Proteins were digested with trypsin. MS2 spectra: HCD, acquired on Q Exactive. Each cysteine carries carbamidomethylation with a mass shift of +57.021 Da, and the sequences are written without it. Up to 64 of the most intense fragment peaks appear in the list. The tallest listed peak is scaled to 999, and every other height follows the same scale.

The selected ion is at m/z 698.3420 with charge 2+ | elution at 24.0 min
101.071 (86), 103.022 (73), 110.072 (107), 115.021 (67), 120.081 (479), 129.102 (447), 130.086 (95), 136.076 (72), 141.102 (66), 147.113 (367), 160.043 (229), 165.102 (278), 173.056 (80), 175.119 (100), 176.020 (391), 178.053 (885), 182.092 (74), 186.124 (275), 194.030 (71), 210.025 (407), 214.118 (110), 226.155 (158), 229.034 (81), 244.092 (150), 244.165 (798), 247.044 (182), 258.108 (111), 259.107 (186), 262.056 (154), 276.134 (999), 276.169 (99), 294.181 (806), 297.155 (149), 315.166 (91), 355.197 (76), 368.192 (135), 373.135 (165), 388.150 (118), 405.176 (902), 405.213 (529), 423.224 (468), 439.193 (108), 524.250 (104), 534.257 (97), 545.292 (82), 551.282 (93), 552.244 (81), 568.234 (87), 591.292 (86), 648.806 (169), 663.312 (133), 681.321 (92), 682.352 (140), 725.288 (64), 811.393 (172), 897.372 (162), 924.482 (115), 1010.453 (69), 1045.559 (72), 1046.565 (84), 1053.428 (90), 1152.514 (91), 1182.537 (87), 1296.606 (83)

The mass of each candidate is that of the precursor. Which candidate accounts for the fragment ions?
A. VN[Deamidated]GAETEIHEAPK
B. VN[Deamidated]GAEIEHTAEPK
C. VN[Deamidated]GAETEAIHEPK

VN[Deamidated]GAEIEHTAEPK, labeled B.

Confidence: 0.98
Fragment annotation: 147.113 = y1; 244.165 = y2; 545.292 = y5; 682.352 = y6; 811.393 = y7; 924.482 = y8; 591.292 = y11 2+; 1296.606 = y12; 648.806 = y12 2+; 1152.514 = b11; 129.102 = y1-H2O; 130.086 = y1-NH3; 226.155 = y2-H2O; 355.197 = y3-H2O; 110.072 = imm. H